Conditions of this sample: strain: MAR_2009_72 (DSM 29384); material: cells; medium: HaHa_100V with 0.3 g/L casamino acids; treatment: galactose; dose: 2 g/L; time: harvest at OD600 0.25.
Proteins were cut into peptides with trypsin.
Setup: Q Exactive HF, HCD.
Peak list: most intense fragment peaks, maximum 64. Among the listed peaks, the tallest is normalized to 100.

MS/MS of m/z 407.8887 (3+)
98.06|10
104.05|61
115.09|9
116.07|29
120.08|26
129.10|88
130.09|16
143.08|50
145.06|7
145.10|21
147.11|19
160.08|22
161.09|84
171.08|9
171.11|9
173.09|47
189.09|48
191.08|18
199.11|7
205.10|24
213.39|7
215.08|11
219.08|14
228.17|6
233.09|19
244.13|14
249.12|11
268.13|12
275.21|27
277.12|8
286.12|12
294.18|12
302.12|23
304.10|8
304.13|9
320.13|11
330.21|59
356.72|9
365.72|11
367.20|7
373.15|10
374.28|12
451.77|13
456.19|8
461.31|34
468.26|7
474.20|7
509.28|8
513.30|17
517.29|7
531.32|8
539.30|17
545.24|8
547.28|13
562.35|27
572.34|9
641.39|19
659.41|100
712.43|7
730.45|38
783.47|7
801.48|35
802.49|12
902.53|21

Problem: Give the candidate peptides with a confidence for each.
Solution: TSMTAAPTSVKK 99%

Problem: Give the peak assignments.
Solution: {"104.05": "immonium M", "115.09": "internal AA-CO", "129.10": "y1-H2O", "130.09": "y1-NH3", "143.08": "internal AA", "145.10": "internal TA-CO", "147.11": "y1", "161.09": "a2", "171.08": "b2-H2O", "171.11": "internal PT-CO", "173.09": "internal TA", "189.09": "b2", "191.08": "internal SM-CO", "199.11": "internal PT", "205.10": "internal MT-CO", "215.08": "internal MT-H2O", "219.08": "internal SM", "228.17": "internal VK", "233.09": "internal MT", "244.13": "internal TAA", "275.21": "y2", "286.12": "internal MTA-H2O", "302.12": "b3-H2O", "304.13": "internal MTA", "320.13": "b3", "330.21": "y6(2+)", "356.72": "y7-H2O(2+)", "365.72": "y7(2+)", "374.28": "y3", "451.77": "y9(2+)", "461.31": "y4", "474.20": "b5-H2O", "513.30": "internal PTSVK", "517.29": "y10(2+)", "545.24": "b6-H2O", "562.35": "y5", "641.39": "y6-H2O", "659.41": "y6", "712.43": "y7-H2O", "730.45": "y7", "783.47": "y8-H2O", "801.48": "y8", "902.53": "y9"}

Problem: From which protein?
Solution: Histidine phosphatase family protein (CJ263_18265, A0A223V9E1, Maribacter cobaltidurans), residues 87 to 98; the same sequence is also encoded elsewhere (other genes: 1).

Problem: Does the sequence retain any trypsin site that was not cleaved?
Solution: 1; cleavage was missed after K11.